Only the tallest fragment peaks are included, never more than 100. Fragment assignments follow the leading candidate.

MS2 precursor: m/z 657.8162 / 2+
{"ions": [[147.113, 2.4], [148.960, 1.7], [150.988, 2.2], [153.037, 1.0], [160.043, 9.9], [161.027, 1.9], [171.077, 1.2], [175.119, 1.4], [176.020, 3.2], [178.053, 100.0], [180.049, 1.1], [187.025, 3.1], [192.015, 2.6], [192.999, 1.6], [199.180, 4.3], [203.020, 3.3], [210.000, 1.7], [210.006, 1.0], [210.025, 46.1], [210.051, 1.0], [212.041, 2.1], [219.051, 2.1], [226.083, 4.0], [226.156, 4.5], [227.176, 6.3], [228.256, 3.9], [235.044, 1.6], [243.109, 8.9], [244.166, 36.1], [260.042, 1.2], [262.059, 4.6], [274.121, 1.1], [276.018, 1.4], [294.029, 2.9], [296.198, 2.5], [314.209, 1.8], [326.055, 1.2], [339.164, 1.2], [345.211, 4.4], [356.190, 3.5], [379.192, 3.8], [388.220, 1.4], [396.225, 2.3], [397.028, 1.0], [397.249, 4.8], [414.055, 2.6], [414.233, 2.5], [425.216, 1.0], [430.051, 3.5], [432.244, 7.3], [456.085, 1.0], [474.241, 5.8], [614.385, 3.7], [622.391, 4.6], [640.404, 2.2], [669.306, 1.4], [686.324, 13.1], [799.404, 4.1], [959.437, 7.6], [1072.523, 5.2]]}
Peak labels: 175.119 is y1, 474.241 is y5, 686.324 is y7, 799.404 is y8, 959.437 is y9, 1072.523 is y10, 243.109 is b2, 356.190 is b3, 226.083 is b2-NH3, 339.164 is b3-NH3
Potential peptides:
#1 NQLC[Carbamidomethyl]LPDGQGGR | confident
Mass error: +2.4 ppm; Explained intensity: 15%; Bond coverage: 6 of 11; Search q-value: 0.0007; Protein match: Nidogen-2 isoform X1 (LOC112467010, A0A6J1REG2); Location: 1341-1352

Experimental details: Sample origin: Temnothorax nylanderi. Proteins were cut into peptides with trypsin. Acquired on Q Exactive HF with HCD.